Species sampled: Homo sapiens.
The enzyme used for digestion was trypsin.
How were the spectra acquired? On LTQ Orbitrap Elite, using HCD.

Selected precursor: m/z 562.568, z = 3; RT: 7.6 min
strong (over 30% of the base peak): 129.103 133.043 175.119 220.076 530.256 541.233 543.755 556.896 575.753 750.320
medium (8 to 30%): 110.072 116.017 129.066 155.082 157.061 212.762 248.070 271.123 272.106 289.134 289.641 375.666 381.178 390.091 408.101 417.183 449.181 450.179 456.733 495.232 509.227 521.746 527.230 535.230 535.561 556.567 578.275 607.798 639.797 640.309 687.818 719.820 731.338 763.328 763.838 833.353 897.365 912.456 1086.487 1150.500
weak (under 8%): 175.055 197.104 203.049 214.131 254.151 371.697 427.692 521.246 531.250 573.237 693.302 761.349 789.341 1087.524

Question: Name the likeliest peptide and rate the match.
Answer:
  C(+57.02)SC(+57.02)KPGVM(+15.99)GDKC(+57.02)DR (0.99)

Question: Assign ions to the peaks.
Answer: 133.043 is a1, 155.082 is int(PG), 175.119 is y1, 220.076 is a2, 248.070 is b2, 254.151 is int(PGV), 289.134 is int(C(+57.02)K), 289.641 is y4 2+, 375.666 is y6 2+, 390.091 is b3-H2O, 408.101 is b3, 417.183 is y7-CH4SO 2+, 449.181 is y7 2+, 450.179 is y3, 495.232 is y9-CH4SO 2+, 509.227 is y13 3+, 527.230 is y9 2+, 541.233 is prec-CH4SO 3+, 543.755 is y10-CH4SO 2+, 556.567 is prec-H2O 3+, 556.896 is prec-NH3 3+, 573.237 is int(PGVM(+15.99)GD), 575.753 is y10 2+, 578.275 is y4, 607.798 is y11-CH4SO 2+, 639.797 is y11 2+, 687.818 is y12-CH4SO 2+, 693.302 is y5, 719.820 is y12 2+, 731.338 is y13-CH4SO 2+, 750.320 is y6, 761.349 is a7, 763.328 is y13 2+, 789.341 is b7, 897.365 is y7, 1150.500 is y10